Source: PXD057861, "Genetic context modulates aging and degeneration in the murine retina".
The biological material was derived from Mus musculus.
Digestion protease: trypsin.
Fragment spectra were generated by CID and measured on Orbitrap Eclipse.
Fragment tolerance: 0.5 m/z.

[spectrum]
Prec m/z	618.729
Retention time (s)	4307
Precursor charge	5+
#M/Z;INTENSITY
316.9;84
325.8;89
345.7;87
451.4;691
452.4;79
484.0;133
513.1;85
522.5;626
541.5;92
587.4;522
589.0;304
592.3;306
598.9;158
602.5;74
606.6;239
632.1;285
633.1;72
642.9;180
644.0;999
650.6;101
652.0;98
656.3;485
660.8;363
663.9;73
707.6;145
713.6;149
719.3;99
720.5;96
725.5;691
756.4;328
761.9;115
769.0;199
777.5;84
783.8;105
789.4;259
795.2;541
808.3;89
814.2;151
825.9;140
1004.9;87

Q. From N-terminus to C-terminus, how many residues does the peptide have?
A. The peptide is 22 residues long.

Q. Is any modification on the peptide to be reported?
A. Yes, the peptide is modified: a TMTpro tag on the N-terminus and a TMTpro tag on K22.

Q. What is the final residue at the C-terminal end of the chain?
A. Lysine, symbol K.

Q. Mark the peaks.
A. 451.4 (y1) | 522.5 (y2) | 650.6 (y3) | 707.6 (y4) | 541.5 (y7^2) | 598.9 (y8^2) | 777.5 (y11^2) | 587.4 (b8^2) | 644.0 (b9^2) | 725.5 (b10^2) | 825.9 (b12^2) | 1004.9 (b15^2) | 452.4 (y1 iso1)

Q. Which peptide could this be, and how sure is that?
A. (+304.21)-TSRPENAIIYSNNEDFQVGQAK(+304.21)
Certainty: almost certain

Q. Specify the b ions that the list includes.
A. b8, b9, b10, b12 and b15.